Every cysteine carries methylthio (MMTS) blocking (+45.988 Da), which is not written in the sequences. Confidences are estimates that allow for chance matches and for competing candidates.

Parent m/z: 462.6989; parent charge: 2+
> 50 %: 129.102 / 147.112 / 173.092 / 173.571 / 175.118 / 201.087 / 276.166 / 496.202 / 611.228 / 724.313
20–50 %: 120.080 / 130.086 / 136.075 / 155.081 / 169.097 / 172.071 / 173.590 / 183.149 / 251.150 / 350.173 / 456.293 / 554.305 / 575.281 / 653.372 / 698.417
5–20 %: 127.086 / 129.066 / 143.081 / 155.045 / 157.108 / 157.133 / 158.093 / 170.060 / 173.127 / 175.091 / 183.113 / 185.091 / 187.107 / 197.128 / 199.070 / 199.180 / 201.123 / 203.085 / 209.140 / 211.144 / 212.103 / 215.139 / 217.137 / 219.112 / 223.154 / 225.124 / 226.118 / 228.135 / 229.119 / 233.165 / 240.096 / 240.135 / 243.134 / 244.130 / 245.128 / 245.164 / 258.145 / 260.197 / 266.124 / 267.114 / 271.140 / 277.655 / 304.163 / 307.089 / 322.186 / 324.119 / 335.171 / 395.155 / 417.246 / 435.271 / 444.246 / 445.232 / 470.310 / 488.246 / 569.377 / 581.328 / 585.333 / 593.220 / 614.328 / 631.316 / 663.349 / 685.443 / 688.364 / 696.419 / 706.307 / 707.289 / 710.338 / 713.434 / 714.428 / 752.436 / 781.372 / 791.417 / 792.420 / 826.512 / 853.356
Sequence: AELDTACR, probability 0.99
Modified residues: only the fixed ones; Molecular formula: C35H61N11O14S2; Calculated mass: 923.3841 Da; Matched intensity: 31%; Cleavages seen: 7 of 7; Residues the ladder does not order: none
Labelled peaks: 496.202 y4, 724.313 y6, 175.118 y1, 611.228 y5, 173.092 a2, 201.087 b2, 307.089 y2-NH3, 593.220 y5-H2O, 395.155 y3, 158.093 y1-NH3, 324.119 y2, 706.307 y6-H2O, 853.356 y7, 707.289 y6-NH3, 157.108 y1-H2O

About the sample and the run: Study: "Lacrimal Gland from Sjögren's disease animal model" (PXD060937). The sample was obtained from Mus musculus. The sample: material: lacrimal gland; strain: NOR/LtJ (NOD-derived); health: Sjögren's disease model (dry eye); time: 38 weeks of age; extract: urea lysate, S-Trap tryptic digest. enzyme=trypsin. The fragmentation method was HCD, and the measurements were made on Orbitrap Fusion ETD.